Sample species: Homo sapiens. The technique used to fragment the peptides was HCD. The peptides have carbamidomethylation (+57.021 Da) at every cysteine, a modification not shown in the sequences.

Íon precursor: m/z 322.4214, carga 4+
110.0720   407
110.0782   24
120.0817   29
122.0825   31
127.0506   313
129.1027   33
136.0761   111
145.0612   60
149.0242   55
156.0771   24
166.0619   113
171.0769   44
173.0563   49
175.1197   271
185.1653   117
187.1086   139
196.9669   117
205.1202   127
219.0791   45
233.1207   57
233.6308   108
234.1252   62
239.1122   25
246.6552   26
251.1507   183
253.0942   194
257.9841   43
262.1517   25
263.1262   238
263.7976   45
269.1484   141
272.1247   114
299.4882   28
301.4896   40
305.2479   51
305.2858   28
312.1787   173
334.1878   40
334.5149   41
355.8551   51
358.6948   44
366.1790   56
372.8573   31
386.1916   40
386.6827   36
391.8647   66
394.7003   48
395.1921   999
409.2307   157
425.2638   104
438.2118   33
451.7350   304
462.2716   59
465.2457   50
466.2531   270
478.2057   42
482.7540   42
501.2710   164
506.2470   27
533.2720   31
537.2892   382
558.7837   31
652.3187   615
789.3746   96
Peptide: IGDVIHN[Deamidated]AGPHR
Match probability: 0.99
Theoretical neutral mass: 1285.6527 Da
Intensity explained: 69%
Protein: N-acetyllactosaminide beta-1,3-N-acetylglucosaminyltransferase 2 (B3GNT2, Q9NY97)
Location: 272-283
Organism: Homo sapiens
Neutral mass: 1285.656 Da
Residues the ladder does not order: none
Ion assignments: 110.0720 Imm-H | 145.0612 internal GD-CO | 173.0563 internal GD | 175.1197 y1 | 205.1202 y3^2 | 233.6308 y4^2 | 251.1507 internal IH | 253.0942 internal HN[Deamidated] | 263.7976 y7^3 | 269.1484 y5^2 | 272.1247 internal GDV | 301.4896 y8^3 | 312.1787 y2 | 334.5149 y9^3 | 366.1790 internal IHN[Deamidated] | 372.8573 y10^3 | 386.6827 y7-NH3^2 | 391.8647 y11^3 | 395.1921 y7^2 | 409.2307 y3 | 451.7350 y8^2 | 465.2457 internal DVIH | 466.2531 y4 | 501.2710 y9^2 | 537.2892 y5 | 558.7837 y10^2 | 652.3187 y6 | 789.3746 y7